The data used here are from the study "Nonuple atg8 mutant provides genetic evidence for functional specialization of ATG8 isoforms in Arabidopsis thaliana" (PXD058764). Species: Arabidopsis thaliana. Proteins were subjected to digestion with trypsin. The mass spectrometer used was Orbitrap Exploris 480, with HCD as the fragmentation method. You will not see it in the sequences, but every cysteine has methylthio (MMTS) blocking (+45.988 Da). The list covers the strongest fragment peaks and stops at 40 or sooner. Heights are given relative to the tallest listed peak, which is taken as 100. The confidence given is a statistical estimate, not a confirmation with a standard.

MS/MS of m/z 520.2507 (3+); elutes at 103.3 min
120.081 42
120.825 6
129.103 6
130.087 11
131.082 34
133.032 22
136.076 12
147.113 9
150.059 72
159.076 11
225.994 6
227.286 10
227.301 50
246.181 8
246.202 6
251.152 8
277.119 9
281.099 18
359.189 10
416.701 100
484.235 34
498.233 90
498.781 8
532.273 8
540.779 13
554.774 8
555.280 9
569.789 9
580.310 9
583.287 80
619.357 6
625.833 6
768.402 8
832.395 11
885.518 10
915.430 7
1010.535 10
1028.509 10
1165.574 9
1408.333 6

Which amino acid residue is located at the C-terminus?
Methionine, symbol M.

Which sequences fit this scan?
HLDTLHDYLGLMM
Estimated confidence: 0.99

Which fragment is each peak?
b7++ at 416.701; b8++ at 498.233; b10++ at 583.287; y1 at 150.059; y2 at 281.099; immonium Y at 136.076; b7 at 832.395; b6++ at 359.189; b9++ 13C at 555.280; b5 at 580.310; b10 at 1165.574; b2 at 251.152; b9++ at 554.774